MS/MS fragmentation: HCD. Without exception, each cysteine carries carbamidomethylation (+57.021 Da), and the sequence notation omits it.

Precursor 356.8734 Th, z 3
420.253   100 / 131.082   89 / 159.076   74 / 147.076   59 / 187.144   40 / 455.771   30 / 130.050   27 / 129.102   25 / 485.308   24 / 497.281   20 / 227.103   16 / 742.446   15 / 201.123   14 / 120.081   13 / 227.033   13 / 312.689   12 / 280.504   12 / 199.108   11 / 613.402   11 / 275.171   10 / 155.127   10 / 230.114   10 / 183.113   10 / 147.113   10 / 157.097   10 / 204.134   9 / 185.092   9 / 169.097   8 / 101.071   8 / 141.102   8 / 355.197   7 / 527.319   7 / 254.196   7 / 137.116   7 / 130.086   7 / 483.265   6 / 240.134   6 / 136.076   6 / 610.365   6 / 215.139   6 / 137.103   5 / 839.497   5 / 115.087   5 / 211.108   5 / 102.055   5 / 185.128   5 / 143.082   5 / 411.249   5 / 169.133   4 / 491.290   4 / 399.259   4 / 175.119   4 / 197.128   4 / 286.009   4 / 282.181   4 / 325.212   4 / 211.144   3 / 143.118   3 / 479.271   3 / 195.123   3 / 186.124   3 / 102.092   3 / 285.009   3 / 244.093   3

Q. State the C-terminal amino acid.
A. K = lysine.

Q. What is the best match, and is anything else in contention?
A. SAAPEKPLAGK (99%)

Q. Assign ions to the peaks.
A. y8 2+ (420.253) | a2 (131.082) | b2 (159.076) | y9 2+ (455.771) | y1-H2O (129.102) | y5 (485.308) | int(PE) (227.103) | y7 (742.446) | y8 3+ (280.504) | int(PE-CO) (199.108) | y6 (613.402) | y3 (275.171) | b3 (230.114) | y1 (147.113) | y2 (204.134) | int(AP) (169.097) | int(AP-CO) (141.102) | int(PEK) (355.197) | y1-NH3 (130.086) | int(AAP) (240.134) | y8 (839.497) | int(AA-CO) (115.087) | immonium E (102.055) | int(LA) (185.128) | int(AA) (143.082) | y8-H2O 2+ (411.249) | y10 2+ (491.290) | int(PLA) (282.181) | int(PL) (211.144) | y2-H2O (186.124)